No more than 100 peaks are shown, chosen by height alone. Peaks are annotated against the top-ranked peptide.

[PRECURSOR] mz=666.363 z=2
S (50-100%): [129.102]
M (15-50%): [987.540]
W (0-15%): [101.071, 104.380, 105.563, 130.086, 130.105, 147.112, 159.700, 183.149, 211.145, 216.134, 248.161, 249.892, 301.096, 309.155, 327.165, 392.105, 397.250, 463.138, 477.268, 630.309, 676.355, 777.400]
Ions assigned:
147.112 y1
248.161 y2
477.268 y4
676.355 y6
777.400 y7
987.540 y9
129.102 y1-H2O
130.086 y1-NH3
327.165 b3-H2O
101.071 immonium Q
130.105 y1-H2O isotope
Proposed sequence: ESKPLTAQQTTK, probability 98%
Protein: Fibronectin (FN1, P02751) | Protein positions: 985-996 | Protein's organism: Homo sapiens | Measured neutral mass: 1330.711 Da | Stretches of unproven order: E1-K3, P4-L5, A7-Q8, Q9-T10

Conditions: Source organism: Homo sapiens. Protease for the digest: trypsin. The mass spectrometer was Q Exactive. Fragments with a clear isotope pattern were recalculated as singly charged ions.